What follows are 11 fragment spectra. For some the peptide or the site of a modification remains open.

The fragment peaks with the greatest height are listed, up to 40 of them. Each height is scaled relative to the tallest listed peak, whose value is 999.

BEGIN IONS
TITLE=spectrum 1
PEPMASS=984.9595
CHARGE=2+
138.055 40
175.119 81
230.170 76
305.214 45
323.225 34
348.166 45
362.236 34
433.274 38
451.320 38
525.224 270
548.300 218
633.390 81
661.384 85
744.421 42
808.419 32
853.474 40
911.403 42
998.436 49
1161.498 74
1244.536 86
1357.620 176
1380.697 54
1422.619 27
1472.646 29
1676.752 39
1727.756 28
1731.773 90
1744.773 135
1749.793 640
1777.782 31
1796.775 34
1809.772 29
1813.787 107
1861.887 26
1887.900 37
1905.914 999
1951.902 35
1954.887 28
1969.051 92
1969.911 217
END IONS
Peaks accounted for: y(1) at 175.12, y(3) at 525.22, y(7) at 911.40, y(8) at 998.44, y(9) at 1161.50, b(1) at 362.24, b(2) at 433.27, b(3) at 548.30, b(4) at 661.38, b(5) at 808.42, y(2)-NH3 at 348.17, y(10)-CH4SO at 1244.54, y(11)-CH4SO at 1357.62, y(12)-CH4SO at 1472.65, b(5)-CH4SO at 744.42, b(11)-CH4SO at 1380.70, a(4) at 633.39, tag ion at 305.21
Possible sequences:
#1 [TMTpro]-GADIM[Oxidation]YSGTIDC[Carbamidomethyl]W[Trp->Kynurenin]R [90%]
Chemical formula: C77[13C]7H130N20[15N]2O28S2 | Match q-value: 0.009 | Observed mass: 1967.904 Da | Residues the ladder does not order: G8-D11, C12-W13

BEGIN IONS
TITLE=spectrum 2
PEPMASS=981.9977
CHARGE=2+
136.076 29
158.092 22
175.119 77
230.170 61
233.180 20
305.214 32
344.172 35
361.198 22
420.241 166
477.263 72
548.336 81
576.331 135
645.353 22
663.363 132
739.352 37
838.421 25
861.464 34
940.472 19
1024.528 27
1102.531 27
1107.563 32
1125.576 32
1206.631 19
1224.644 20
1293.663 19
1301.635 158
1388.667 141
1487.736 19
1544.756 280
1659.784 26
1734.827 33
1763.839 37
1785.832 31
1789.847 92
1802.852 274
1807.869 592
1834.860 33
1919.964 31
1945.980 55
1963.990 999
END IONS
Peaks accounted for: y(1) at 175.12, y(2) at 361.20, y(5) at 739.35, y(6) at 838.42, y(8) at 1102.53, b(1) at 420.24, b(2) at 477.26, b(3) at 576.33, b(4) at 663.36, b(6) at 861.46, b(7) at 1024.53, b(8) at 1125.58, b(9) at 1224.64, y(1)-NH3 at 158.09, y(2)-NH3 at 344.17, b(4)-H2O at 645.35, b(8)-H2O at 1107.56, b(9)-H2O at 1206.63, b(10)-H2O at 1293.66, a(3) at 548.34, imm Y at 136.08, tag ion at 305.21
Possible sequences:
#1 [TMTpro]-N[Deamidated]GVSPTYTVSYQWR [99%]
Chemical formula: C83[13C]7H132N20[15N]2O27 | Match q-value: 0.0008 | Observed mass: 1961.981 Da | Residues the ladder does not order: P5-T6, S10-Q12

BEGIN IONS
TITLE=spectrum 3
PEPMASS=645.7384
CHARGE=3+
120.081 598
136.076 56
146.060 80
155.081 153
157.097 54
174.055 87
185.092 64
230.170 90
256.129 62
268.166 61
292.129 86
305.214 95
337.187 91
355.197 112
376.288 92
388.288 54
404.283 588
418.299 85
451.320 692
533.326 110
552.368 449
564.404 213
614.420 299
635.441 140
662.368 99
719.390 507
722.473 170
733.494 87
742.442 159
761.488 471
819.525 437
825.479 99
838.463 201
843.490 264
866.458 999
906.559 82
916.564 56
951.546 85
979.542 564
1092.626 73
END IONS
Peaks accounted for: y(1) at 451.32, y(2) at 564.40, y(3) at 635.44, y(4) at 722.47, y(5) at 819.53, y(6) at 906.56, b(1) at 404.28, b(3) at 614.42, b(4) at 761.49, a(1) at 376.29, a(4) at 733.49, internal PG at 155.08, internal SP-CO at 157.10, internal SP at 185.09, internal PSA at 256.13, internal PGL at 268.17, internal PGLS at 355.20, imm F at 120.08, tag ion at 305.21
Possible sequences:
#1 [TMTpro]-VPLFPGLSPSALK[TMTpro] with an M+1 precursor [99%]
Chemical formula: C80[13C]14H154N16[15N]4O22 | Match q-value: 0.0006 | Observed mass: 1934.193 Da (M+1 peak) | Residues the ladder does not order: P2-L3, P5-L7

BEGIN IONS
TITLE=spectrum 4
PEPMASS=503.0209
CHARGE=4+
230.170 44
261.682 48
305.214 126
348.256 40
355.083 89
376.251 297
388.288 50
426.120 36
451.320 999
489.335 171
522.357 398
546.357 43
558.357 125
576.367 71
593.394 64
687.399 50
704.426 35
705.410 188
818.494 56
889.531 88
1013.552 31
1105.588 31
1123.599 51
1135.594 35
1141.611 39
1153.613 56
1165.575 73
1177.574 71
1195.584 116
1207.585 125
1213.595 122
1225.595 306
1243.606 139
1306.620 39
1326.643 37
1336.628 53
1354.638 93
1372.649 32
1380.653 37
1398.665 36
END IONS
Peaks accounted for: -
Possible sequences: none found
Observed mass: 2008.054 Da

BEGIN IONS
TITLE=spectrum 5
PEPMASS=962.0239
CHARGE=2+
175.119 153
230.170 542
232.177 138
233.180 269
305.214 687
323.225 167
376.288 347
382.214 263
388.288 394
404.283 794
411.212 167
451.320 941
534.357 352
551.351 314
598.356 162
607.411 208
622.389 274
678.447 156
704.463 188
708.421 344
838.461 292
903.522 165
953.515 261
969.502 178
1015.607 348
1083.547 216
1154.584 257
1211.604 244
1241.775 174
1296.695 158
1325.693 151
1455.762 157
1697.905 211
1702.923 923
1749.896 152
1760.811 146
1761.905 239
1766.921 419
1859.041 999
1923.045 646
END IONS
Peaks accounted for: y(1) at 451.32, y(2) at 598.36, b(1) at 404.28, b(2) at 551.35, b(3) at 622.39, b(5) at 838.46, b(6) at 969.50, b(7) at 1083.55, b(8) at 1154.58, b(9) at 1211.60, y(2)-CH4SO at 534.36, y(4)-CH4SO at 704.46, a(1) at 376.29, tag ion at 305.21
Possible sequences:
#1 [TMTpro]-VFASEMNAGIM[Oxidation]K[TMTpro] with an M+1 precursor [99%]
Chemical formula: C72[13C]14H142N16[15N]4O24S2 | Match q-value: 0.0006 | Observed mass: 1922.033 Da (M+1 peak) | Residues the ladder does not order: S4-E5

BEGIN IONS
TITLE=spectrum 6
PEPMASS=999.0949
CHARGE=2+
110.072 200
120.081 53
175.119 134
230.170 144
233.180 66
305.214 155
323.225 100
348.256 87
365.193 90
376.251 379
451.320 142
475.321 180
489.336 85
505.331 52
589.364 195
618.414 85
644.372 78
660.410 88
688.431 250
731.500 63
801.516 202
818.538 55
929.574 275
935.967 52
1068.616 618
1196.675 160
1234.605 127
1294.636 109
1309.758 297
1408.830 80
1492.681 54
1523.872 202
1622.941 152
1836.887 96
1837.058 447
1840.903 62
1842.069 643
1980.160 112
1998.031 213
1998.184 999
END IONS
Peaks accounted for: y(1) at 175.12, y(12) at 1068.62, y(13) at 1196.68, y(14) at 1309.76, y(15) at 1408.83, b(1) at 376.25, b(2) at 475.32, b(3) at 589.36, b(4) at 688.43, b(5) at 801.52, b(6) at 929.57, a(1) at 348.26, tag ion at 305.21
Possible sequences:
#1 [TMTpro]-AVNVLQPSAIIGVAGAGR [90%]
Chemical formula: C82[13C]7H154N24[15N]2O25 | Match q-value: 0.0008 | Observed mass: 1996.175 Da | Cleavage: one end was not made by the enzyme | Residues the ladder does not order: P7-G17

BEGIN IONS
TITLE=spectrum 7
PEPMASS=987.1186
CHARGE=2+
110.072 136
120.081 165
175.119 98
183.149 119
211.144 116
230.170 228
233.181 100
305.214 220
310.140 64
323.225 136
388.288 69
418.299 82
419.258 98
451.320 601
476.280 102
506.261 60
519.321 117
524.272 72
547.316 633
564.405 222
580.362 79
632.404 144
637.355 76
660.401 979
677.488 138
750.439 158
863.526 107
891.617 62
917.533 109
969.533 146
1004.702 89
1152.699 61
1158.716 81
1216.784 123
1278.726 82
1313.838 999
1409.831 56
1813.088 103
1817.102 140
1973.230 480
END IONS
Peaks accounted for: y(1) at 451.32, y(2) at 564.41, y(3) at 677.49, y(5) at 891.62, y(6) at 1004.70, y(8) at 1216.78, y(9) at 1313.84, b(1) at 419.26, b(2) at 476.28, b(3) at 547.32, b(4) at 660.40, b(7) at 969.53, b(11) at 1409.83, a(3) at 519.32, a(4) at 632.40, precursor at 1973.23, internal LP-CO at 183.15, internal LP at 211.14, internal PPD at 310.14, internal PPDLT at 524.27, internal PPDLTL at 637.36, tag ion at 305.21
Possible sequences:
#1 [TMTpro]-NGALPPDLTLILK[TMTpro] [99%]
Chemical formula: C79[13C]14H159N17[15N]4O24 | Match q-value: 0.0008 | Observed mass: 1972.223 Da | Cleavage: one end was not made by the enzyme | Residues the ladder does not order: P6-D7, T9-L10

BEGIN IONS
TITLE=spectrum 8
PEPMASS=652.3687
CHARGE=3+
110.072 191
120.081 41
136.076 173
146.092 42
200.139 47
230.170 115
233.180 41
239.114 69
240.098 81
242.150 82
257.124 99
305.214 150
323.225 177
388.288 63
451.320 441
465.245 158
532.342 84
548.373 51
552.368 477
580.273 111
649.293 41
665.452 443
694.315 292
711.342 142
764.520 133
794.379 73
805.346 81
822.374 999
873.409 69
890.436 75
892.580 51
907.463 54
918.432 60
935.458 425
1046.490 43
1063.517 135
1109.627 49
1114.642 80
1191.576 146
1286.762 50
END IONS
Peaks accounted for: y(1) at 451.32, y(2) at 552.37, y(3) at 665.45, y(4) at 764.52, y(5) at 892.58, b(1) at 465.25, b(2) at 580.27, b(3) at 694.32, b(4) at 822.37, b(5) at 935.46, b(6) at 1063.52, b(7) at 1191.58, b(4)-NH3 at 805.35, b(5)-NH3 at 918.43, b(6)-NH3 at 1046.49, a(4) at 794.38, a(5) at 907.46, internal QL at 242.15, internal QQ at 257.12, tag ion at 305.21
Possible sequences:
#1 [TMTpro]-C[Carbamidomethyl]N[Deamidated]NQLQQVLTK[TMTpro] [95%]
Chemical formula: C71[13C]14H145N19[15N]4O26S | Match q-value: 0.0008 | Observed mass: 1954.084 Da | Residues the ladder does not order: none

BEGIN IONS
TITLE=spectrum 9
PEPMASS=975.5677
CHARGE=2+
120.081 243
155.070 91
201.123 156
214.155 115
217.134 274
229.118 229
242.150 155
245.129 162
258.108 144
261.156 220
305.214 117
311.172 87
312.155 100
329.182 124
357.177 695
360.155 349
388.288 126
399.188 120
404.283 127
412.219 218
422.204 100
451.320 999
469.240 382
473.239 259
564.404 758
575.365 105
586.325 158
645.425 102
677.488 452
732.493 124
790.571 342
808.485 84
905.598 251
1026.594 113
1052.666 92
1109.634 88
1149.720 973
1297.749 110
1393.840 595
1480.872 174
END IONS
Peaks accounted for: y(1) at 451.32, y(2) at 564.40, y(3) at 677.49, y(4) at 790.57, y(5) at 905.60, y(6) at 1052.67, y(7) at 1149.72, y(7)++ at 575.37, y(9) at 1393.84, y(10) at 1480.87, b(2) at 229.12, b(3) at 357.18, a(2) at 201.12, a(3) at 329.18, internal QL-CO at 214.16, internal PF-CO at 217.13, internal QL at 242.15, internal PF at 245.13, internal EQ at 258.11, internal PFD at 360.16, internal PFDL at 473.24, internal PFDLL at 586.33, imm F at 120.08, tag ion at 305.21
Possible sequences:
#1 VEQLSPFPFDLLLK[TMTpro] [99%]
Chemical formula: C88[13C]7H149N17[15N]2O24 | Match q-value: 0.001 | Observed mass: 1949.121 Da | Residues the ladder does not order: V1-E2, P6-F7

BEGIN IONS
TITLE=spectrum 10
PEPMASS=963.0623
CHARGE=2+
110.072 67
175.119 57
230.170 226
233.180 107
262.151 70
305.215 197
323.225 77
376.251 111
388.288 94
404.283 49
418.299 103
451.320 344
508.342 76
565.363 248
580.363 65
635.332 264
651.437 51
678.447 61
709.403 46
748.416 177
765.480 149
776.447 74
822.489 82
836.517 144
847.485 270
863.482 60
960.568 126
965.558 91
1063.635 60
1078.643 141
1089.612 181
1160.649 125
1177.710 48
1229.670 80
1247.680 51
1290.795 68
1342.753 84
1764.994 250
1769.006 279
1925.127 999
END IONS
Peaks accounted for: y(1) at 451.32, y(2) at 508.34, y(3) at 565.36, y(4) at 678.45, y(5) at 765.48, y(6) at 836.52, y(7) at 965.56, y(8) at 1078.64, y(9) at 1177.71, y(10) at 1290.80, b(1) at 376.25, b(4) at 635.33, b(5) at 748.42, b(6) at 847.49, b(7) at 960.57, b(8) at 1089.61, b(9) at 1160.65, b(10) at 1247.68, b(10)-H2O at 1229.67, b(11)-H2O at 1342.75, precursor at 1925.13, tag ion at 305.22
Possible sequences:
#1 [TMTpro]-AGSDLVLEASIGGK[TMTpro] [99%]
Chemical formula: C72[13C]14H147N17[15N]4O27 | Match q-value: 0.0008 | Observed mass: 1924.110 Da | Residues the ladder does not order: G2-D4

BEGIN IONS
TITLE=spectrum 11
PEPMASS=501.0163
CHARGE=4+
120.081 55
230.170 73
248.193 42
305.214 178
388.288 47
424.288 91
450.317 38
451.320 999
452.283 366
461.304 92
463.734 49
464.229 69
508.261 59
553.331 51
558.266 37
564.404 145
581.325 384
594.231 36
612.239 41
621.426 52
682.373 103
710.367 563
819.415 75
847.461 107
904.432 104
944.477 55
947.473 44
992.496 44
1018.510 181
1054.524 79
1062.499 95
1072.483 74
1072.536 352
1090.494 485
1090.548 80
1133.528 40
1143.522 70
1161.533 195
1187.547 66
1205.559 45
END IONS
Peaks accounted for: y(1) at 451.32, y(2) at 564.40, b(1) at 452.28, b(2) at 581.33, b(8) at 1205.56, b(8)-H2O at 1187.55, a(1) at 424.29, a(2) at 553.33, imm F at 120.08, tag ion at 305.21
Possible sequences:
#1 [TMTpro]-FEEITADAMTLK[TMTpro], carrying an aluminium ion in place of three protons (+23.958 Da) at an undetermined site [40%]
Observed mass: 2000.036 Da

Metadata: Origin (species): Python bivittatus. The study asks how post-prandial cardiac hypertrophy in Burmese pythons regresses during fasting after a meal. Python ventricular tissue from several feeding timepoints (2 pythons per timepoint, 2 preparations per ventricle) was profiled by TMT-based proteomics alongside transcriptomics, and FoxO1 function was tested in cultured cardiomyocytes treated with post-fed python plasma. Proteins were proteolysed with trypsin. The instrument used was Q Exactive HF-X. Where isotope peaks gave a fragment's charge, it was converted to its singly charged m/z.